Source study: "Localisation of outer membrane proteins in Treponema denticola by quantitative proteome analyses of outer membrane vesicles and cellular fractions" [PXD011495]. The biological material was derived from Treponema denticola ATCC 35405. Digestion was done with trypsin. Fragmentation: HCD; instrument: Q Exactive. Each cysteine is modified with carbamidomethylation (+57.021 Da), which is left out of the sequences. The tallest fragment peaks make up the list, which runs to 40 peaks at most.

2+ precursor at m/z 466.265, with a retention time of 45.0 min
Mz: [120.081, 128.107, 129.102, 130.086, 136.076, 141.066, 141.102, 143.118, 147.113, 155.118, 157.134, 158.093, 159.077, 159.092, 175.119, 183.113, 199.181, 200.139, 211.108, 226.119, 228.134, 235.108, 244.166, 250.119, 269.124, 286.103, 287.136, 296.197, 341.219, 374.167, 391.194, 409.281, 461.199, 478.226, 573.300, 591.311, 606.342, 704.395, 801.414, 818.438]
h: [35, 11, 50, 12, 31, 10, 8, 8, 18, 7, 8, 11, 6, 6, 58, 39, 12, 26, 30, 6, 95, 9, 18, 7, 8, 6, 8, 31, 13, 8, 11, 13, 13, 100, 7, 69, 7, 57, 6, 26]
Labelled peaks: y1+ +R = 175.119, y3+ +SE = 391.194, y4+ +S = 478.226, y5+ +I = 591.311, y6+ +L = 704.395, y7+ +N = 818.438, b2+ +LN = 228.134, b3+ +L = 341.219, y1-NH3+ = 158.093, y2-NH3+ = 287.136, y3-NH3+ = 374.167, y4-NH3+ = 461.199, y5-H2O+ = 573.300, y7-NH3+ = 801.414, b2-NH3+ = 211.108, a2+ = 200.139
Shortlist:
#1 LNLISSER - 99%
Monoisotopic mass: 930.5134 Da
Matched intensity: 59%
Backbone bonds with an ion: 6 of 7
From protein: Outer membrane efflux protein (TDE_2285, Q73KD3)
Measured neutral mass: 930.515 Da